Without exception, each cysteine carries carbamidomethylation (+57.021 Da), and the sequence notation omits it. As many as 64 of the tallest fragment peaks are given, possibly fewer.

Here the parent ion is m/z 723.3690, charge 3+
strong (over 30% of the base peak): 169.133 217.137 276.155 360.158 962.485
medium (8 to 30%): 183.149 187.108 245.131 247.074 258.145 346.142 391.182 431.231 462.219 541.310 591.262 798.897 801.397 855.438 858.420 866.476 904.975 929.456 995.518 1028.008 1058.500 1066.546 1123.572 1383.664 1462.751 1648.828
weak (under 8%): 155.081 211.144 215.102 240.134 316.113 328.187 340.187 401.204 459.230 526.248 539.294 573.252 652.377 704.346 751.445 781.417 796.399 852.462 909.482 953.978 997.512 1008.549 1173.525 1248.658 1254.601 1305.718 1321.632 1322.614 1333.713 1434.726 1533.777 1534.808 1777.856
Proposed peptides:
1) IMDVLGRPIDEAGPIEADEK: 0.99
Cleavages seen: 16 of 19; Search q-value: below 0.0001; Protein match: ATP synthase subunit beta (atpD, Q1LHL0)
Annotated peaks: internal-GP at 155.081 | internal-PI-CO at 183.149 | internal-DV-CO at 187.108 | internal-PI at 211.144 | internal-DV at 215.102 | a2 at 217.137 | b2 at 245.131 | internal-MD at 247.074 | y2-H2O at 258.145 | y2 at 276.155 | internal-DEA at 316.113 | internal-DVL at 328.187 | internal-PIE at 340.187 | internal-MDV at 346.142 | b3 at 360.158 | y3 at 391.182 | y7^2+ at 401.204 | a4 at 431.231 | b4 at 459.230 | y4 at 462.219 | internal-PIDEA at 526.248 | y5-H2O at 573.252 | y5 at 591.262 | y6 at 704.346 | y15^2+ at 798.897 | y7 at 801.397 | y16^2+ at 855.438 | y8 at 858.420 | y17^2+ at 904.975 | y9 at 929.456 | y18-NH3^2+ at 953.978 | y18^2+ at 962.485 | y19^2+ at 1028.008 | y10 at 1058.500 | y11 at 1173.525 | y13 at 1383.664

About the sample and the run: This one is from Cupriavidus metallidurans CH34. Cupriavidus metallidurans CH34 and its plasmid-free derivative AE104 were challenged with a toxic metal mix or starved of metals with EDTA and compared with untreated controls. Label-free bottom-up proteomics measured the proteome changes after 3 hours (1.5 cell duplications), in soluble and membrane fractions. Recorded for this sample: medium: Tris-buffered mineral salt medium with sodium gluconate. Cleavage enzyme: trypsin. Instrument and fragmentation method: Orbitrap Exploris 480, HCD.